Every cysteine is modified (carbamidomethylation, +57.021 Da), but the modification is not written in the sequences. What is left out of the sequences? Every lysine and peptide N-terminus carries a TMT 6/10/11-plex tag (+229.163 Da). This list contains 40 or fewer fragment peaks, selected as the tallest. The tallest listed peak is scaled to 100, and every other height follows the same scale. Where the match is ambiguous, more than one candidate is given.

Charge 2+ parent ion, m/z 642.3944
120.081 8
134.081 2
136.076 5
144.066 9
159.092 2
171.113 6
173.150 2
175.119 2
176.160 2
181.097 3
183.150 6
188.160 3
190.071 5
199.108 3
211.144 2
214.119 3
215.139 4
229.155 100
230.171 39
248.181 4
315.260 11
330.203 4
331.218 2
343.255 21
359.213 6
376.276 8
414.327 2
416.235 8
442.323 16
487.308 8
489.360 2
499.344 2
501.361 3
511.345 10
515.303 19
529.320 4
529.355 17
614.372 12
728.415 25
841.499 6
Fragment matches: y2 +PL at 229.155, y3 +T at 330.203, b1 +E at 359.213, b2 +G at 416.235, b3 +V at 515.303, b4 +V at 614.372, b5 +N at 728.415, b6 +I at 841.499, y2-H2O at 211.144, a1 at 331.218, a3 at 487.308, internal TP-CO at 171.113, internal TP-H2O at 181.097, internal TP at 199.108, internal VN at 214.119, internal LT at 215.139, tag ion at 230.171
Plausible peptides:
- EGVVNILTPL, probability 0.99
Modifications: only the fixed ones
Formula: C56[13C]4H103N12[15N]O17
Monoisotopic mass: 1282.7699 Da
Precursor error: +3.4 ppm
Neutral mass: 1282.774 Da
Peptide ends: one end was not made by the enzyme
Order not shown by the fragments: P9-L10

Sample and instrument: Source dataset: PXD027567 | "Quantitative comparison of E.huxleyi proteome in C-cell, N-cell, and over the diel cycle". Material from Emiliania huxleyi was analysed. Enzymatic digestion was performed using trypsin. MS2 spectra: HCD, acquired on Q Exactive HF.